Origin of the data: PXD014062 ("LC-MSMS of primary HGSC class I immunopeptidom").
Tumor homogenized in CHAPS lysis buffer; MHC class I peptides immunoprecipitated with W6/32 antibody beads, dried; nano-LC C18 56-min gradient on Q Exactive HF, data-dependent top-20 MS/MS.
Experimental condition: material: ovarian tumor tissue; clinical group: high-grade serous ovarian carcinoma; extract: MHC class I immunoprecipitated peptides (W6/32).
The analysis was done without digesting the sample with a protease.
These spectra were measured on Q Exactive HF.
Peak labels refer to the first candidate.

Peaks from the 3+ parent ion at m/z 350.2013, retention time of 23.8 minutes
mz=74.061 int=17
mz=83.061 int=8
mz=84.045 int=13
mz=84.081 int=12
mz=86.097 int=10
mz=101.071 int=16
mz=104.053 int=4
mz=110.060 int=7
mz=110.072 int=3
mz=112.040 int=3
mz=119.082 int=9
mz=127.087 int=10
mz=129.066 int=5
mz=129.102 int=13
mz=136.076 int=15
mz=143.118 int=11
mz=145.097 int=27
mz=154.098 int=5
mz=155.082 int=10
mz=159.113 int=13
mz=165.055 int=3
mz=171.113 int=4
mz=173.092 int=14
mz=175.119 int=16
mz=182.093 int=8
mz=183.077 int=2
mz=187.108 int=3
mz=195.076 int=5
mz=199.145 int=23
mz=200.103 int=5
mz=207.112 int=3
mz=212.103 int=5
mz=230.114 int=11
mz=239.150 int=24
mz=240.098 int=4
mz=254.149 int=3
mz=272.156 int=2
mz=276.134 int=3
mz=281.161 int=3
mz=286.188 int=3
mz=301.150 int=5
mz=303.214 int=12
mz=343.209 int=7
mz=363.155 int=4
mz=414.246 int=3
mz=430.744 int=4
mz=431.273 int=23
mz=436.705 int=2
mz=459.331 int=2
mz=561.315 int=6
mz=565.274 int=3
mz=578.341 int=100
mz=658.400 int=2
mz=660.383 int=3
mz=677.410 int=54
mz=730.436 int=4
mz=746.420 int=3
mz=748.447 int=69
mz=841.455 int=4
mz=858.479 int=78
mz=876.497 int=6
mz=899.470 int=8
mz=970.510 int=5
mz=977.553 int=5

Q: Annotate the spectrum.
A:
ion	m/z
y1 +R	175.119
y2 +K	303.214
y3 +Q	431.273
y4 +F	578.341
y5 +V	677.410
y6 +A	748.447
y8 +TQ	977.553
b2 +AT	173.092
b3 +Q	301.150
y2-NH3	286.188
y3-NH3	414.246
y4-NH3	561.315
y4-NH3 2+	281.161
y5-NH3	660.383
b2-H2O	155.082
a2	145.097
internal AV-CO	143.118
internal AV	171.113
internal QA	200.103
internal TQ-H2O	212.103
internal TQ	230.114
internal FQ	276.134
imm(T)	74.061
imm(Q-NH3)	84.045
imm(K-NH3)	84.081
imm(Q)	101.071

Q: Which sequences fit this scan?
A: {"ATQAVFQKR": "99%"}